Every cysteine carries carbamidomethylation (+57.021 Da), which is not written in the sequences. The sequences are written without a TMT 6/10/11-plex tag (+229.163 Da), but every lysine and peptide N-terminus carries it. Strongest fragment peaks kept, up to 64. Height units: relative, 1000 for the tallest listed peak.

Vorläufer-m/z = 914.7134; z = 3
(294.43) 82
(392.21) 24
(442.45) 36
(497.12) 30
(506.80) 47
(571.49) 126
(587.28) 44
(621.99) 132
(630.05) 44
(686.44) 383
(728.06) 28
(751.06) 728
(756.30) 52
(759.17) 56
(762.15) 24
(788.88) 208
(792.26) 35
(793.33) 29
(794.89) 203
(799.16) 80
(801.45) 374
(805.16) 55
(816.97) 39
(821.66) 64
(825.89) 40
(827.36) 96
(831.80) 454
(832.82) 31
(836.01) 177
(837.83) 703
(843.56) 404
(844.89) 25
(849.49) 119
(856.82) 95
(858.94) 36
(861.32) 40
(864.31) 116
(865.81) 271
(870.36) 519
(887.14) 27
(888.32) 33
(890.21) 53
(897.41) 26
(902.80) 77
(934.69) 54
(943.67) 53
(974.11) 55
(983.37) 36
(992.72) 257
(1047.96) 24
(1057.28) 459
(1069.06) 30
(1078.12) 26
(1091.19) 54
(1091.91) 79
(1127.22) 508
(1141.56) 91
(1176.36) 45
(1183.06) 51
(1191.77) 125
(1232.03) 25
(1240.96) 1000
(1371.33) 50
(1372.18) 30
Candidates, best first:
1. KPAQEETEET[Phospho]SSQES[Phospho]AEED (0.55)
2. KPAQEET[Phospho]EETSSQES[Phospho]AEED (0.30)
3. KPAQEETEET[Phospho]SS[Phospho]QESAEED (0.05)
Protein: High mobility group protein HMGI-C (HMGA2, P52926)
Observed mass: 2741.118 Da
Peak annotations for the leading candidate: 294.43 [b1^2+]; 392.21 [y3]; 442.45 [b4^2+]; 506.80 [b5^2+]; 571.49 [b6^2+]; 587.28 [b1]; 621.99 [b7^2+]; 630.05 [y5]; 686.44 [b8^2+]; 751.06 [b9^2+]; 759.17 [y6]; 836.01 [b11-H3PO4^2+]; 856.82 [y14-H2O^2+]; 887.14 [y7]; 943.67 [b13-H3PO4^2+]; 992.72 [b13^2+]; 1057.28 [b14^2+]; 1127.22 [b16-H3PO4^2+]; 1141.56 [b6]; 1191.77 [b17-H3PO4^2+]; 1240.96 [b17^2+]; 1371.33 [y11]; 1372.18 [y11 13C]

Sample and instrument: Sample from Homo sapiens. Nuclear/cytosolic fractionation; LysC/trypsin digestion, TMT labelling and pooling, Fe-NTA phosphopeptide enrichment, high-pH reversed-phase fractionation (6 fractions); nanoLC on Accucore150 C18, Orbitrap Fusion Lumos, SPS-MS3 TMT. Recorded for this sample: strain: HEK293T; material: cells; extract: phosphopeptide enrichment (Fe-NTA); fraction: 1. Enzyme used for proteolysis: trypsin. Spectra were recorded on Orbitrap Fusion Lumos using CID fragmentation. The fragment scans are low resolution (about ±0.5 m/z).